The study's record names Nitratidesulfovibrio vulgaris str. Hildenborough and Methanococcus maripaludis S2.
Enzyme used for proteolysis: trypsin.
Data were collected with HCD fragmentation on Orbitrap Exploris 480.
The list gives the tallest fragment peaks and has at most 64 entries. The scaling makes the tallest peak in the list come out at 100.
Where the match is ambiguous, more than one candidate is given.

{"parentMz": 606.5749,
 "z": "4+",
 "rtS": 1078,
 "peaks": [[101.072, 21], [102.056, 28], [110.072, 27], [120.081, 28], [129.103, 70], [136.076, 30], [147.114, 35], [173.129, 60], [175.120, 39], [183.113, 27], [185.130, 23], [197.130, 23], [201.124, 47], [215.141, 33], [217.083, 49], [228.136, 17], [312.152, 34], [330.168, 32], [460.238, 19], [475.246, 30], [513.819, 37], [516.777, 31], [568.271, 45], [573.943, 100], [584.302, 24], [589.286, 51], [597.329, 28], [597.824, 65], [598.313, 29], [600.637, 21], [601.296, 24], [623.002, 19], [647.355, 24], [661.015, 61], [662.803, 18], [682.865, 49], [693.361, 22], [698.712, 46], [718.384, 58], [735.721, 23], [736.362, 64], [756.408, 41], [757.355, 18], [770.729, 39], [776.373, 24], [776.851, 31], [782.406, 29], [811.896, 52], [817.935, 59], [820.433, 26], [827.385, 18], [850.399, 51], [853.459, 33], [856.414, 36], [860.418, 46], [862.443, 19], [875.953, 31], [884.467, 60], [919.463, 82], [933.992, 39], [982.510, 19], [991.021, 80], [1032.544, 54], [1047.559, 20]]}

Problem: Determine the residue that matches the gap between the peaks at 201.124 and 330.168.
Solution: For a gap of 129.044, the match is glutamate (E), with residue mass 129.043.

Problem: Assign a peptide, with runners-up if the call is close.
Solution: {"LSEINVQQHQTILGSQSERQK": "99%"}

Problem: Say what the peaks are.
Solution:
- 101.072: immonium Q
- 102.056: immonium E
- 110.072: immonium H
- 129.103: y1-H2O+
- 147.114: y1+
- 173.129: a2+
- 183.113: b2-H2O+
- 197.130: int. TI-H2O
- 201.124: b2+
- 215.141: int. TI
- 217.083: int. SE
- 228.136: int. IN
- 312.152: b3-H2O+
- 330.168: b3+
- 460.238: y8++
- 516.777: y9++
- 623.002: y16+++
- 647.355: y5+
- 661.015: y17+++
- 698.712: y18+++
- 756.408: y13++
- 770.729: y20+++
- 820.433: y14++
- 862.443: y7+
- 875.953: y15-NH3++
- 884.467: y15++
- 919.463: y8+
- 933.992: y16++
- 982.510: y17-NH3++
- 991.021: y17++
- 1032.544: y9+
- 1047.559: y18++

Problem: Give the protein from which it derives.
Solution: Type I secretion outer membrane protein, TolC family (DVU_1013, Q72DB6, Nitratidesulfovibrio vulgaris), residues 167 to 187.